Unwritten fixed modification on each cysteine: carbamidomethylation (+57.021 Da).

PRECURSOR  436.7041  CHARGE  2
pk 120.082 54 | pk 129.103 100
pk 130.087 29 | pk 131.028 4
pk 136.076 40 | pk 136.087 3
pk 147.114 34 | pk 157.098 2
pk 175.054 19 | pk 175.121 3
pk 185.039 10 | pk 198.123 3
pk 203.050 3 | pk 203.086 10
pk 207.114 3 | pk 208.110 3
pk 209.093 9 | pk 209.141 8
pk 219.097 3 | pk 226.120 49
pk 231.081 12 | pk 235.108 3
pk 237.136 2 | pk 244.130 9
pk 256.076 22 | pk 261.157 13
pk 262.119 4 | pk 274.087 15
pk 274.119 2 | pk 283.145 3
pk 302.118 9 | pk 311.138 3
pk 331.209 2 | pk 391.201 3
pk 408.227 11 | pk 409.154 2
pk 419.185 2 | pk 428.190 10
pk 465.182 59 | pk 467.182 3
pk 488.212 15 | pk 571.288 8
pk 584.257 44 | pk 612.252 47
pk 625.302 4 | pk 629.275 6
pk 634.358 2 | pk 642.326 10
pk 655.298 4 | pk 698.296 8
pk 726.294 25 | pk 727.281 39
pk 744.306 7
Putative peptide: M[+15.9949]T[-18.0106]AYFNK
Assignment confidence: 90%
Elemental formula: C40H57N9O11S
Precursor mass error: +4.4 ppm
Backbone bonds with an ion: 5 of 6
Fragment assignments: y1-H2O+ at 129.10; b4+ at 465.18; immonium F at 120.08; b5+ at 612.25; a5+ at 584.26; immonium Y at 136.08; y1+ at 147.11; y1-NH3+ at 130.09; b6+ at 726.29; y2+ at 261.16; b2+ at 231.08; y3+ at 408.23; a2+ at 203.09; y5+ at 642.33; precursor-NH3++ at 428.19; b3+ at 302.12; y2-NH3+ at 244.13; a6+ at 698.30; y4+ at 571.29; y5-NH3+ at 625.30; int. FN at 262.12; int. AY-CO at 207.11; int. AY at 235.11; y3-NH3+ at 391.20; int. YF at 311.14; int. YF-CO at 283.15

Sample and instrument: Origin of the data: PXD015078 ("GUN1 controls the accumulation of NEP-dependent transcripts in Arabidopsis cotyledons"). The material is from Arabidopsis thaliana. Experimental condition: strain: Col-0; genotype: wild type; material: seedlings (cotyledons); treatment: none (no lincomycin); time: 6 days after sowing; extract: soluble protein fraction. Peptides were produced with trypsin as the protease. Tandem mass spectra were obtained on Q Exactive.